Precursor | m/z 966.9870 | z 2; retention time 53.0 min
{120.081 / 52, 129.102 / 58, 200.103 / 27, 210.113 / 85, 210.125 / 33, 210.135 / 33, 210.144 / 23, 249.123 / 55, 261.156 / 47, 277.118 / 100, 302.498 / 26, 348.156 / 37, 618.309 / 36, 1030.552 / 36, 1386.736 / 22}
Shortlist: {"FEAQANELANKVEDLNK": 0.90}
Modified residues: none
Calculated monoisotopic mass: 1931.9589 Da
Matched intensity: 67%
Taxon: Caenorhabditis elegans
Matched peaks: imm F at 120.081, y1-18 at 129.102, internal AQ at 200.103, a2 at 249.123, y2 at 261.156, b2 at 277.118, b3 at 348.156, y5 at 618.309, y9 at 1030.552

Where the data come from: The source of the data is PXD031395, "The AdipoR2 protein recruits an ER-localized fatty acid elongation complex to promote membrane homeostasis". The study covers Caenorhabditis elegans and Homo sapiens. Recorded for this sample: material: whole worms; extract: anti-HA immunoprecipitate; method: Q Exactive HF, HCD. The sample was digested using trypsin. Fragmented by HCD.